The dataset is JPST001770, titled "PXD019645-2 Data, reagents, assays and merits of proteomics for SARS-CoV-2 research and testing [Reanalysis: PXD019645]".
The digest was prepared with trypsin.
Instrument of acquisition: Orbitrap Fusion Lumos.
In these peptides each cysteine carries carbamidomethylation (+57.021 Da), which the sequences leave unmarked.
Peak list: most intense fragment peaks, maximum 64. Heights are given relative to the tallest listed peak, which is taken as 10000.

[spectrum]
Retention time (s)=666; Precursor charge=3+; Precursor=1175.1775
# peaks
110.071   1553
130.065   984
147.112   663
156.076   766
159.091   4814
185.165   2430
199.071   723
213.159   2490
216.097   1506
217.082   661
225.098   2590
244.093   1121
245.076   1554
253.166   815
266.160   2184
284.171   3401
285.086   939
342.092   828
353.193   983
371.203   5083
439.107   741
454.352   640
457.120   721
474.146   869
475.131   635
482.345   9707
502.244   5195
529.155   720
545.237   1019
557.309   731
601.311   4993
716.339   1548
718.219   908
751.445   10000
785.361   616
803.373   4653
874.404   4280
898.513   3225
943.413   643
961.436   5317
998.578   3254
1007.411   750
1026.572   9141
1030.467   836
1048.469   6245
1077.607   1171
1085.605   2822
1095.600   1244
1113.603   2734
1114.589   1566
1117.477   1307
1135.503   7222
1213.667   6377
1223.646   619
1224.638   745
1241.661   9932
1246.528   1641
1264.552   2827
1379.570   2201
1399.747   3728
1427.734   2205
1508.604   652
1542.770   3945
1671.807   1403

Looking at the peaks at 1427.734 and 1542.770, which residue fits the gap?
The gap equals 115.036 and corresponds to aspartate (D), which has a residue mass of 115.027.

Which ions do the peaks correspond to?
147.112 [y(1)], 284.171 [y(2)], 371.203 [y(3)], 502.244 [y(4)], 601.311 [y(5)], 716.339 [y(6)], 803.373 [y(7)], 874.404 [y(8)], 961.436 [y(9)], 1048.469 [y(10)], 1135.503 [y(11)], 1264.552 [y(12)], 1379.570 [y(13)], 1508.604 [y(14)], 213.159 [b(2)], 482.345 [b(4)], 751.445 [b(7)], 898.513 [b(8)], 1026.572 [b(9)], 1113.603 [b(10)], 557.309 [b(10)²⁺], 1241.661 [b(11)], 1427.734 [b(12)], 1542.770 [b(13)], 1671.807 [b(14)], 266.160 [y(2)-H2O], 353.193 [y(3)-H2O], 785.361 [y(7)-H2O], 1030.467 [y(10)-H2O], 1246.528 [y(12)-H2O], 1095.600 [b(10)-H2O], 1223.646 [b(11)-H2O], 1224.638 [b(11)-NH3], 185.165 [a(2)], 454.352 [a(4)], 998.578 [a(9)], 1085.605 [a(10)], 1213.667 [a(11)], 1399.747 [a(12)], 199.071 [internal ES-H2O], 216.097 [internal QS], 217.082 [internal ES], 225.098 [internal SH], 244.093 [internal NE], 245.076 [internal DE], 474.146 [internal EDDN], 475.131 [internal DEDD], 545.237 [internal PGDFQ], 110.071 [imm. H], 159.091 [imm. W]

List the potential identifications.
{"VLLRPGDFQSQWDEDDNEDESSSASDVMSHK": 0.99}

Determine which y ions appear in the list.
y1, y2, y3, y4, y5, y6, y7, y8, y9, y10, y11, y12, y13 and y14.

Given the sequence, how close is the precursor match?
Since the calculated m/z is 1175.1779, the error works out to -0.3 ppm.

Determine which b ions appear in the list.
b2, b4, b7, b8, b9, b10, b11, b12, b13 and b14.